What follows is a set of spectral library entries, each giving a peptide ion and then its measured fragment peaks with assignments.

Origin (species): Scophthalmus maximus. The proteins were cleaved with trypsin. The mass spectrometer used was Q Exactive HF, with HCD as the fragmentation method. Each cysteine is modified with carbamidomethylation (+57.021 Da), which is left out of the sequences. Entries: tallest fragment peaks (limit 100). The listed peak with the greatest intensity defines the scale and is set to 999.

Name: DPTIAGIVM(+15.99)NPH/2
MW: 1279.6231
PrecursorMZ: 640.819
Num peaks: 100
110.071 61 imm H
120.081 59
129.102 58
130.087 24
136.076 168
143.118 53 int(GI-CO)
147.113 36
156.077 141 y1
157.134 26 int(IA-CO)
169.134 44
171.113 40 int(GI)
175.119 47
181.098 46 int(PT-H2O)
185.092 162 a2
185.129 33 int(IA)
187.144 134 int(TI-CO)
195.076 65 b2-H2O
197.130 45 int(TI-H2O)
199.108 77 int(PT)
200.140 29
207.113 85
213.087 147 b2
215.140 68 int(TI)
225.967 27
228.135 72
232.141 39
235.111 98
235.146 23
242.149 26 int(IAG)
245.136 28
249.092 46
252.098 24
253.130 304 y2
257.129 41
262.086 26 int(M(+15.99)N)
268.130 23
270.108 51
278.114 50
286.141 46 a3
294.180 47 int(PTI-H2O)
296.124 773 b3-H2O
312.193 34 int(PTI)
314.135 650 b3
325.189 29
334.179 25
361.152 44 int(VM(+15.99)N)
364.118 39
367.170 135 y3
380.145 62
381.214 60
383.232 28
391.199 98
392.192 28 y7^2+
399.224 90 a4
409.208 355 b4-H2O
424.191 25
427.220 127 b4
450.211 35 y4-CH4SO
470.261 25 a5
480.248 32 b5-H2O
488.254 23
493.236 43
498.256 221 b5
514.209 176 y4
531.258 43
538.296 24
549.278 79 y5-CH4SO
555.276 94 b6
575.315 24
576.269 27
583.302 25 y11^2+
585.274 39
602.299 63
613.276 280 y5
668.364 50 b7
671.347 230
702.364 27
719.383 155 y7-CH4SO
726.360 105 y6
765.380 23
766.353 69 y7-NH3
773.398 39
783.382 669 y7
790.421 321 y8-CH4SO
818.418 123
836.408 34
837.396 63 y8-NH3
849.409 29
854.419 999 y8
903.501 53 y9-CH4SO
929.453 27
946.474 81
950.485 23 y9-NH3
967.501 171 y9
1004.553 31 y10-CH4SO
1023.493 24
1045.538 33
1068.551 86 y10
1109.538 31
1182.550 23
Match confidence: 0.99

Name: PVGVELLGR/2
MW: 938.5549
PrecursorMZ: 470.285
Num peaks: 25
120.080 11
129.102 11 int(VG-CO)
157.097 14 int(VG)
158.093 11 y1-NH3
169.133 628 a2
169.147 14
175.119 25 y1
197.128 194 b2
232.139 20 y2
254.150 95 b3
286.139 15 int(GVE)
325.223 60 a4
328.198 11 y3-NH3
345.223 22 y3
353.220 25 b4
399.223 13 int(GVEL)
426.747 22
458.308 66 y4
587.351 175 y5
686.419 58 y6
726.416 11 y7-NH3
743.441 999 y7
743.565 21
842.510 300 y8
852.491 23
Match confidence: 0.99

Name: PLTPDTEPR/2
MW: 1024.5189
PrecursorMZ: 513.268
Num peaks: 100
110.071 52
120.081 40
129.102 136
130.086 32
133.043 44
136.076 187
141.066 29
147.113 88
149.074 29
159.077 42
173.129 26
175.119 65 y1
183.076 108
183.149 619 a2
183.170 25
185.057 24
185.165 46
187.071 30
193.097 106
196.144 234
197.128 26 int(LT-H2O)
200.103 196
204.135 45
209.104 30
211.144 568 b2
215.138 73 int(LT)
221.092 81
224.139 78
230.059 20
232.075 24
240.099 27
244.093 20
244.166 44
247.109 25
249.124 34
255.146 23 y2-NH3
260.108 25
262.140 27
268.166 61
272.172 279 y2
276.064 31
288.204 30
292.130 44
294.183 26 b3-H2O
312.192 318 b3
333.087 27
335.673 24
357.675 144 y6^2+
363.189 77
369.681 32
394.179 20
399.193 85 y7-H2O^2+
401.677 83
408.199 106 y7^2+
455.737 23 y8-H2O^2+
468.227 26
478.233 23
481.249 32
481.736 26
495.733 20
502.260 194 y4
504.261 152 precursor-H2O^2+
505.256 33
506.258 43 b5-H2O
518.284 21
519.296 24
533.294 78
594.293 56
617.286 84 y5
620.294 91
646.352 19
647.354 25
662.334 100
670.338 42
674.360 46
675.383 48
697.318 33 y6-NH3
714.341 999 y6
716.363 21
733.386 66
736.347 31 b7-H2O
738.349 123
747.409 27
748.406 33
750.383 46
771.360 87
792.377 20
793.378 45
794.393 22
797.381 24 y7-H2O
802.346 115
804.424 70
812.331 52
815.390 610 y7
825.400 286
838.454 42
865.407 29
910.460 28 y8-H2O
928.471 149 y8
936.428 58
Match confidence: 0.99